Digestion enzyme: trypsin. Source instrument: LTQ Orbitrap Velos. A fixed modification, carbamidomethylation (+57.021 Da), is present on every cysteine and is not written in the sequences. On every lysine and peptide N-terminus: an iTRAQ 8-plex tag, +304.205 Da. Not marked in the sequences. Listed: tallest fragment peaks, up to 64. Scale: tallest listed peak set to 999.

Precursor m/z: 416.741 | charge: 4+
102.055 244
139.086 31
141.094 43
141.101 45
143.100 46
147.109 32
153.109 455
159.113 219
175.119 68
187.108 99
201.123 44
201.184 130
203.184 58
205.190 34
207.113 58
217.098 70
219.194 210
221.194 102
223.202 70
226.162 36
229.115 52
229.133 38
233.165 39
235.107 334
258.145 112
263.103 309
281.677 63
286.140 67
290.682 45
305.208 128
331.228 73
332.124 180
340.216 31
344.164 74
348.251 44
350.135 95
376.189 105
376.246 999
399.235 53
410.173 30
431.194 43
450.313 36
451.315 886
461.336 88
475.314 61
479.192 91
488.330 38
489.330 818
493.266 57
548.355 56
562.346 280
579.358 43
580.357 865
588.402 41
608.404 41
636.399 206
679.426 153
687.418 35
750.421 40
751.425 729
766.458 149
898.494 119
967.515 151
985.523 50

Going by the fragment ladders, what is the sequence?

Given a precursor m/z of 416.741 and a charge of 4+, the neutral mass equals 1662.935 Da.

y ladder, starting at 19.018 for water plus a proton, read from the C-terminus:
y1 451.315: +432.297 = K(+304.21)
y2 580.357: +129.042 = E
y3 679.426: +99.069 = V
y4 766.458: +87.032 = S
Difference between MH+ and the last y ion: 897.48 = residues left unassigned

For the b series, read from the N-terminus and start from a proton (1.007):
b1 376.246: +375.239 = A with the terminal +304.21
b2 489.330: +113.084 = L/I
b3 636.399: +147.069 = F
b4 751.425: +115.026 = D
b5 898.494: +147.069 = F
b6 985.523: +87.029 = S
From the last b ion to the whole peptide (MH+, less water): 660.41 = residues left unassigned

The assignment is ALFDFSVEK, and calculation gives its mass as 1662.944 Da. The masses do not tell L from I, so that choice is not read from the ladders.

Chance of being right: 99%
Fragment annotation: Imm-E at 102.055; int(SV-28) at 159.113; int(SV) at 187.108; int(VE-28) at 201.123; int(FS-28) at 207.113; int(FS-18) at 217.098; y1(2+) at 226.162; int(VE) at 229.115; int(FS) at 235.107; int(FD) at 263.103; y2-18(2+) at 281.677; y2(2+) at 290.682; tag ion at 305.208; int(DFS-18) at 332.124; y3(2+) at 340.216; a1 at 348.251; int(DFS) at 350.135; b1 at 376.246; y1 at 451.315; a2 at 461.336; b2 at 489.330; y2-18 at 562.346; y2 at 580.357; a3 at 608.404; b3 at 636.399; y3 at 679.426; b4 at 751.425; y4 at 766.458; b5 at 898.494; b6-18 at 967.515; b6 at 985.523